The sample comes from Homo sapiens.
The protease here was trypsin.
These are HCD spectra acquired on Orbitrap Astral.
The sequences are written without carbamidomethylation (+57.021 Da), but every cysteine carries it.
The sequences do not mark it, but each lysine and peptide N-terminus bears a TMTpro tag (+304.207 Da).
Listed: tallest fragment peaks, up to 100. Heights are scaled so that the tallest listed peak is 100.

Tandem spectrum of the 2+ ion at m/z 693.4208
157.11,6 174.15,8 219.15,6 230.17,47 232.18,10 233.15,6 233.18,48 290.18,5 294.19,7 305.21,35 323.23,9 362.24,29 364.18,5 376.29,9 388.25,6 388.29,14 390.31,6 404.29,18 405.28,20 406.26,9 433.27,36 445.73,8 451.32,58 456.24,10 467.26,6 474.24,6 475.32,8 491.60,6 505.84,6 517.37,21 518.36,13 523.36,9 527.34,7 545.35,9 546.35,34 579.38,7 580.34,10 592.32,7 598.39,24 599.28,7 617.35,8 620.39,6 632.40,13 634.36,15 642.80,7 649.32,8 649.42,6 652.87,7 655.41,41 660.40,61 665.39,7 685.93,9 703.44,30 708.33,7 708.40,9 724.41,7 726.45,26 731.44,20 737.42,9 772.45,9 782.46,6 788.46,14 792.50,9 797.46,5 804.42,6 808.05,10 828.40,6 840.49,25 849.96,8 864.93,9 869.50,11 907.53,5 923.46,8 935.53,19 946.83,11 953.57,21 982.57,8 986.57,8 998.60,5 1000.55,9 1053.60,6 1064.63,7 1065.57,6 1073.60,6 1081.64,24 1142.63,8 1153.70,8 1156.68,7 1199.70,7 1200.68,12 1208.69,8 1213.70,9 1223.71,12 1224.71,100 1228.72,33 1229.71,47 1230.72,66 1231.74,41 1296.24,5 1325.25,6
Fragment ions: intact tag = 305.21, b1+ = 362.24, a2+ = 405.28, b2+ = 433.27, y1+ = 451.32, a3+ = 518.36, b3+ = 546.35, y2+ = 598.39, a4+ = 632.40, y3+ = 655.41, b4+ = 660.40, a5+ = 703.44, y4+ = 726.45, b5+ = 731.44, b6+ = 788.46, y5+ = 840.49, a7+ = 907.53, b7+ = 935.53, y6+ = 953.57
Peptide call: GALNAGFK
Match probability: 99%
Chemical formula: C51[13C]14H106N12[15N]4O16; Calculated mass: 1384.8324 Da; Protein match: Glial fibrillary acidic protein (GFAP, P14136); Residues: 56-63; Neutral mass: 1384.827 Da; Termini: one end was not made by the enzyme